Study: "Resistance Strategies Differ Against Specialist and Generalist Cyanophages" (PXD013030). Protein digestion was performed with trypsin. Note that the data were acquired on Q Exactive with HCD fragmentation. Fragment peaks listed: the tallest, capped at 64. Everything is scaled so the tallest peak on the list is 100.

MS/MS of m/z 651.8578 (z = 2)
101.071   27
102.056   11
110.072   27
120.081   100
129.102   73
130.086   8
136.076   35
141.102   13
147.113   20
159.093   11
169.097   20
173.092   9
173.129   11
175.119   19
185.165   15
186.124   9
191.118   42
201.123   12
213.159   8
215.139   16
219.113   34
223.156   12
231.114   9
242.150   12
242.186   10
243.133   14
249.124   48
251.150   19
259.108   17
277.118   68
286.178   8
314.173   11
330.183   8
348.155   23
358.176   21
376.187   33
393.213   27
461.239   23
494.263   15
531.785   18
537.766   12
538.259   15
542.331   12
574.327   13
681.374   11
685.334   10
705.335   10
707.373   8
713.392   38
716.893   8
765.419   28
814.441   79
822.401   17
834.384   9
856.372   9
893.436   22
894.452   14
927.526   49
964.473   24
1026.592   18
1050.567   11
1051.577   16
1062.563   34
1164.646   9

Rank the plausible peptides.
EFVITGNGPQIK
How sure: 0.99

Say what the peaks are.
- 101.07: immonium Q
- 102.06: a1
- 120.08: immonium F
- 129.10: y1-H2O
- 130.09: y1-NH3
- 147.11: y1
- 242.19: y2-H2O
- 249.12: a2
- 259.11: b2-H2O
- 277.12: b2
- 358.18: b3-H2O
- 376.19: b3
- 542.33: y5
- 713.39: y7
- 814.44: y8
- 927.53: y9
- 1026.59: y10

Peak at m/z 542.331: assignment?
The m/z 542.331 peak is y5, meaning the last 5 residues (GPQIK), charge 1+.